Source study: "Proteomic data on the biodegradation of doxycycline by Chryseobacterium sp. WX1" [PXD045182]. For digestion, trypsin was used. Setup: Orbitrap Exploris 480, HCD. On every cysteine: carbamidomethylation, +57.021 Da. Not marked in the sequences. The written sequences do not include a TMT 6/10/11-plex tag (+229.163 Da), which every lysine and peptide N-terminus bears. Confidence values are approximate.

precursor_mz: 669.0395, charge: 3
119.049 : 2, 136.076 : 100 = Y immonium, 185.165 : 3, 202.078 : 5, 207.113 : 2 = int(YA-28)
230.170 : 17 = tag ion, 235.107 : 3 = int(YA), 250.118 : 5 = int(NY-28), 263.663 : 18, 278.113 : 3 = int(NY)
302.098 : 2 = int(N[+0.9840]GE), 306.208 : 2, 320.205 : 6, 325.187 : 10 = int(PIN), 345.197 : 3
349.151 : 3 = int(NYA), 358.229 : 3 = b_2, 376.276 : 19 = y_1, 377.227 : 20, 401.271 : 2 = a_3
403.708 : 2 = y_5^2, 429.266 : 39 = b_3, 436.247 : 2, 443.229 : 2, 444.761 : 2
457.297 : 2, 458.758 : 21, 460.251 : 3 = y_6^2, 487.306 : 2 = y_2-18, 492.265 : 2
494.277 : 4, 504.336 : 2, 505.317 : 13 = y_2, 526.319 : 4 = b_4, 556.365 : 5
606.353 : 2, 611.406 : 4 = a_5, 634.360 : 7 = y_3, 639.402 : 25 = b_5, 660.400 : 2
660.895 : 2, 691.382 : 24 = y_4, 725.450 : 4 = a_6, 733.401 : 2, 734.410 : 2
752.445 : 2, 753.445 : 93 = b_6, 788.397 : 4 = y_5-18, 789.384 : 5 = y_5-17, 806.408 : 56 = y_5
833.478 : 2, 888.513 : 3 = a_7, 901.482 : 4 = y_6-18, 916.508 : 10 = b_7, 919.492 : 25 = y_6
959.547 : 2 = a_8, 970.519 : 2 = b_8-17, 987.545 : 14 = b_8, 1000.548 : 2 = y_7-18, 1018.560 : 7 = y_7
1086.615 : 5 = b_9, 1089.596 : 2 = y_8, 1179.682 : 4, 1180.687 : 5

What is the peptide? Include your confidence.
{"GAAPINYAVIN[+0.9840]GEEK": "99%"}

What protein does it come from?
Methionyl-tRNA formyltransferase (fmt, A0AAD0YWN2, Chryseobacterium indologenes), residues 118 to 132.

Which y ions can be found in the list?
y1, y2, y3, y4, y5, y6, y7 and y8.

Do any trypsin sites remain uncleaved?
No missed cleavages.

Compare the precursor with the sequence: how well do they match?
Calculated m/z 669.0384 implies an error of +1.7 ppm.